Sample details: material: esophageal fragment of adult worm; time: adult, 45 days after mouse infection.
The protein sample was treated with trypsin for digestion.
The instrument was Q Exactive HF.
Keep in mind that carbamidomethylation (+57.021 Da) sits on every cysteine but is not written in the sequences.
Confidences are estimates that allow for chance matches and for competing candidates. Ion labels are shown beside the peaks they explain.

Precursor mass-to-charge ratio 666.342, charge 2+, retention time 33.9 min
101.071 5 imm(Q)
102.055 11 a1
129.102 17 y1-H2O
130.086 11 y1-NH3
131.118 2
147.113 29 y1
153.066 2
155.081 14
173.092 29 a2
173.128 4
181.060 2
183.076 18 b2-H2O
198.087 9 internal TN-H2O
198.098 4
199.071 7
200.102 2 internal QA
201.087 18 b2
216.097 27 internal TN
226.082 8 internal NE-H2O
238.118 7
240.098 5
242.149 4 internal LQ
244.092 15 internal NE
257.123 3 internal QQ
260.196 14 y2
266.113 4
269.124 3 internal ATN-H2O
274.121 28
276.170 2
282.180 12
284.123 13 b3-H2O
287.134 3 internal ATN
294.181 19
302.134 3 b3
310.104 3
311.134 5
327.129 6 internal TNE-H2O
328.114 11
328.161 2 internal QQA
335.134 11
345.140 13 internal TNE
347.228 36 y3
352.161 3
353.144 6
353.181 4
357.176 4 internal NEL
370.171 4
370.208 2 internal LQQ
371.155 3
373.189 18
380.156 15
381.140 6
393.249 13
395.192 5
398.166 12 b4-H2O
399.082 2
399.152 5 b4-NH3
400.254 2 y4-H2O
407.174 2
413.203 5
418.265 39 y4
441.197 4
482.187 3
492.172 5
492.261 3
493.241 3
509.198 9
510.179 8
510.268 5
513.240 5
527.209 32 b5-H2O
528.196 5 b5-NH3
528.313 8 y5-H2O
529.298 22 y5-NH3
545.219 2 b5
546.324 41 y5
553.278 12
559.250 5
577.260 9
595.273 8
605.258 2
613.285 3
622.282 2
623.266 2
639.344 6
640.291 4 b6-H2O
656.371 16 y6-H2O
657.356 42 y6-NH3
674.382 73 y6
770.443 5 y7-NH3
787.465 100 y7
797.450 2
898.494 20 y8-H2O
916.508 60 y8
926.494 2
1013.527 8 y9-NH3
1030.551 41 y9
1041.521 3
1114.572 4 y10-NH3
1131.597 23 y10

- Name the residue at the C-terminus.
  K (lysine).

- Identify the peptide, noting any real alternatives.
  EATNELQQASLK
Match probability: 99%

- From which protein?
  Putative heat shock protein 70 (Hsp70) (A0A3Q0KK62), residues 612 to 623.

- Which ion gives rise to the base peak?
  m/z 787.465 is assigned as y7, that is, the last 7 residues (LQQASLK), charge 1+.

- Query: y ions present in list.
  y1, y2, y3, y4, y5, y6, y7, y8, y9 and y10.

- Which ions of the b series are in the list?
  b2, b3 and b5.